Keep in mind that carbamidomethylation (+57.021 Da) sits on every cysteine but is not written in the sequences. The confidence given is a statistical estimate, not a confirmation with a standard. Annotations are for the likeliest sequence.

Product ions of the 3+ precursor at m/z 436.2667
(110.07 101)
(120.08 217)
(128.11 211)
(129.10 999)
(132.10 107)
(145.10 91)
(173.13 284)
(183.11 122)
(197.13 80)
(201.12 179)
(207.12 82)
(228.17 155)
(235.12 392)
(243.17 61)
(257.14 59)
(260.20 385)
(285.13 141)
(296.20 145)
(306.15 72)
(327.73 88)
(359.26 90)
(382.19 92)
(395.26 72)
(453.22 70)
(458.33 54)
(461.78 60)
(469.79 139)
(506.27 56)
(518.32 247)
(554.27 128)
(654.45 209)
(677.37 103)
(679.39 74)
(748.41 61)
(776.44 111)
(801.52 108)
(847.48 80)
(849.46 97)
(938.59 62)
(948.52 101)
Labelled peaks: 132.10 -> y1 +L | 260.20 -> y2 +K | 359.26 -> y3 +V | 458.33 -> y4 +V | 654.45 -> y6 +PV | 327.73 -> y6++ | 801.52 -> y7 +F | 938.59 -> y8 +H | 469.79 -> y8++ | 518.32 -> y9++ +P | 201.12 -> b2 +VT | 506.27 -> b5 +APH | 849.46 -> b8 +FPV | 948.52 -> b9 +V | 243.17 -> y2-NH3 | 183.11 -> b2-H2O | 173.13 -> a2 | 197.13 -> internal PV | 207.12 -> internal PH-CO | 228.17 -> internal VK | 235.12 -> internal PH | 257.14 -> internal HF-CO | 285.13 -> internal HF | 296.20 -> internal PVV | 306.15 -> internal APH | 382.19 -> internal PHF | 395.26 -> internal PVVV | 677.37 -> internal PHFPVV | 110.07 -> H immonium | 120.08 -> F immonium
Shortlist:
#1 VTAPHFPVVVKL (confident)
Mods: none | Calculated monoisotopic mass: 1305.7809 Da | Mass error: -2.0 ppm | Bonds covered: 9 of 11 | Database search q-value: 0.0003 | Protein: Synapsin-3 (SYN3, O14994) | Location: 238-249 | Taxon: Homo sapiens | Termini: one end was not made by the enzyme

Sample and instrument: Sample organism: Homo sapiens. Proteins were subjected to digestion with chymotrypsin. Acquired on Q Exactive Plus with HCD.